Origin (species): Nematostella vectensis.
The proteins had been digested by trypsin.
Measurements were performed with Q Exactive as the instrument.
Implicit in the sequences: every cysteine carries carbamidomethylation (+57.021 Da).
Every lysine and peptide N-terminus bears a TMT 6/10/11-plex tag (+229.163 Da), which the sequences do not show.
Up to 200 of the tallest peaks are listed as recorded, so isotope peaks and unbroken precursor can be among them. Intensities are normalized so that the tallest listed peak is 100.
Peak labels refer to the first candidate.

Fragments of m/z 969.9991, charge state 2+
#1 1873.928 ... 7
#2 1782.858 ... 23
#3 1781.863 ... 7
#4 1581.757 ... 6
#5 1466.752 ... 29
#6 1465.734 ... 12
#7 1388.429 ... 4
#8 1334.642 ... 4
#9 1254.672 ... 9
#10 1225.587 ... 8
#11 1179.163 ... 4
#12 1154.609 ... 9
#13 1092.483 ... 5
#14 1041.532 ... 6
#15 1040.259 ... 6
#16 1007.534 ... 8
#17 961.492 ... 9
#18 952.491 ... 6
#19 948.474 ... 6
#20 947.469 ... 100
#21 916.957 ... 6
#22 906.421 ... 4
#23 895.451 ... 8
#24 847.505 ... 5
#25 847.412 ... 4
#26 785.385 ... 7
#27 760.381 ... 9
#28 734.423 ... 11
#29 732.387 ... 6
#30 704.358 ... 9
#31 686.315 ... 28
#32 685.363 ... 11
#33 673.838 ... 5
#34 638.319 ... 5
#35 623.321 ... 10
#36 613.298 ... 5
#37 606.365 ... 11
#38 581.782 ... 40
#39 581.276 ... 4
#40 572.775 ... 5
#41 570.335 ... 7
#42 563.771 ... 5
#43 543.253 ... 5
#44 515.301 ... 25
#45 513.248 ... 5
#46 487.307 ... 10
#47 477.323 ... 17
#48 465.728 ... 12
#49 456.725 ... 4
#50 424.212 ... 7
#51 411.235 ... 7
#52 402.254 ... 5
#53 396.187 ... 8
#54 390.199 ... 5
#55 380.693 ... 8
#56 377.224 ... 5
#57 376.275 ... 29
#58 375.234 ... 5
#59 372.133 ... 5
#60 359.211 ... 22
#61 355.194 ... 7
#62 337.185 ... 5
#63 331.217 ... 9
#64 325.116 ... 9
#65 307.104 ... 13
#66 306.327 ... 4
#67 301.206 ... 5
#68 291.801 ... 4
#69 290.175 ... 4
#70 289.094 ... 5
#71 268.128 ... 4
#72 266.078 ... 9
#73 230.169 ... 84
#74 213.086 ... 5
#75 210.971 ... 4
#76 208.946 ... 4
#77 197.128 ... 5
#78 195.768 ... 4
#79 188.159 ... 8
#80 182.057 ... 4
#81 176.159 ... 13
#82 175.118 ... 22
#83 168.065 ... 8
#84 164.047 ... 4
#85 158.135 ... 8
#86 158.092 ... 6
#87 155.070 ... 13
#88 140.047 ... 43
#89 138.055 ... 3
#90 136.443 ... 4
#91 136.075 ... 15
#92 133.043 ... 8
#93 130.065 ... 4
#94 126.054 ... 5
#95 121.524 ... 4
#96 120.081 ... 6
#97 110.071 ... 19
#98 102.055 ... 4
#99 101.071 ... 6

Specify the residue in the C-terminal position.
Lysine, written K.

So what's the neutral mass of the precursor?
1937.984 Da [(m/z − 1.00728) × 2].

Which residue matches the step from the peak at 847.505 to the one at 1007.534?
Here the gap is 160.029, a match for cysteine (C) with carbamidomethylation with its residue mass of 160.031.

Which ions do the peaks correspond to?
- y1 +K, 376.28
- y2 +T, 477.32
- y3 +E, 606.37
- y4 +Q, 734.42
- y5 +I, 847.51
- y6 +C, 1007.53
- y7 +F, 1154.61
- b1 +E, 359.21
- b4 +DPD, 686.32
- b5 +V, 785.39
- b7 +FC, 1092.48
- a1, 331.22
- immonium Q, 101.07
- immonium E, 102.06
- immonium F, 120.08
- immonium C(cam), 133.04
- cleaved tag, 230.17

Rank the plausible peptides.
EDPDVFCIQETK - 0.99

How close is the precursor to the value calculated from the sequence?
The computed m/z is 969.9978; the error is therefore +1.4 ppm.

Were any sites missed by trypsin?
No site was missed.

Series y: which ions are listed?
y1, y2, y3, y4, y5, y6 and y7.